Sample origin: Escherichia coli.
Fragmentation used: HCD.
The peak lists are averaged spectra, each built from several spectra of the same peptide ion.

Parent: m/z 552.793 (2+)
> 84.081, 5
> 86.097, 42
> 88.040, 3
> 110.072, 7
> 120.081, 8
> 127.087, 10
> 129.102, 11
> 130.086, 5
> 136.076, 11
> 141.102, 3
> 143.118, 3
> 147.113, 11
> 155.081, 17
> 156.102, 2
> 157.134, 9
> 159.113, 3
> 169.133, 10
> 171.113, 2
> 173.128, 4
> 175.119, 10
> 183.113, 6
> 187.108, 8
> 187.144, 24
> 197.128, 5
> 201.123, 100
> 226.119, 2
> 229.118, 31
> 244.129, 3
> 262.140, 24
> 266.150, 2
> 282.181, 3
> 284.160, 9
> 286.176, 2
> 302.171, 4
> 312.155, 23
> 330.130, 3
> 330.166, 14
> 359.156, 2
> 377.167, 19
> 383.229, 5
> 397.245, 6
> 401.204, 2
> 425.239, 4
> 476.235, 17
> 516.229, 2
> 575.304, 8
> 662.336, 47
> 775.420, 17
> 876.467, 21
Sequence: DLTISVVDDK
Confidence in the match: high, 99%
PTMs: none
Calculated mass: 1103.5710 Da
Explained intensity: 73%
Order not shown by the fragments: D1-L2
Interpreted peaks:
147.113: y1
262.140: y2
377.167: y3
476.235: y4
575.304: y5
662.336: y6
775.420: y7
876.467: y8
229.118: b2
330.166: b3
129.102: y1-H2O
130.086: y1-NH3
244.129: y2-H2O
359.156: y3-H2O
312.155: b3-H2O
425.239: b4-H2O
88.040: a1
201.123: a2
302.171: a3
159.113: int SV-CO
187.108: int SV
286.176: int SVV
330.130: int VDD
401.204: int SVVD
84.081: K-NH3 immonium
86.097: L/I immonium